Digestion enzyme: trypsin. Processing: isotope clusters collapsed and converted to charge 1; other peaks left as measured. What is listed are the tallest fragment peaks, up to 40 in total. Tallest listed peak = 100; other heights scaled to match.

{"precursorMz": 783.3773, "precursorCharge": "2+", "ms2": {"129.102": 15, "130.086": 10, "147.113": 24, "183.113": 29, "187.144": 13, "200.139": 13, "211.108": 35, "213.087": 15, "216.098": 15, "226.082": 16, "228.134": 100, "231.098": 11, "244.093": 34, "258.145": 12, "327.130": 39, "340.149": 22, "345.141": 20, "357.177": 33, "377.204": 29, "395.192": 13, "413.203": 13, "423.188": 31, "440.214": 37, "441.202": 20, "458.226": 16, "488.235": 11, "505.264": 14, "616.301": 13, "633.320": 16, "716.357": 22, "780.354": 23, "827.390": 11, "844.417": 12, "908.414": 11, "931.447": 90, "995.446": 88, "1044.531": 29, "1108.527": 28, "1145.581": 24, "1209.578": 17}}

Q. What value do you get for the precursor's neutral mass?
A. 1564.740 Da, where the mass equals 2 times (m/z − 1.00728).

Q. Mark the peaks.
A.
129.10,y1-H2O
130.09,y1-NH3
147.11,y1
200.14,a2
211.11,b2-NH3
213.09,int. ET-H2O
216.10,int. SQ
226.08,int. NE-H2O
228.13,b2
231.10,int. ET
244.09,int. NE
258.15,y2-H2O
327.13,int. NET-H2O
340.15,b3-NH3
345.14,int. NET
357.18,b3
377.20,y3
440.21,b4-H2O
441.20,b4-NH3
458.23,b4
488.24,y4-NH3
505.26,y4
633.32,y5
716.36,y6-CH4SO
780.35,y6
844.42,y7-CH4SO
908.41,y7
931.45,y8-CH4SO
995.45,y8
1044.53,y9-CH4SO
1108.53,y9
1145.58,y10-CH4SO
1209.58,y10

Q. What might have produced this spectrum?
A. LNETISQM(+15.99)QQTEK
Certainty: 99%

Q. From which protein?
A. GRIP and coiled-coil domain-containing protein 2 isoform X1 (LOC118263096, A0A9R0CVN5, Spodoptera frugiperda), residues 788 to 800; the same sequence is also encoded elsewhere (other genes: 1).

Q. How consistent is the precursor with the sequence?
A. The calculated m/z equals 783.3774; accordingly, the error equals -0.2 ppm.

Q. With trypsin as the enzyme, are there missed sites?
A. No.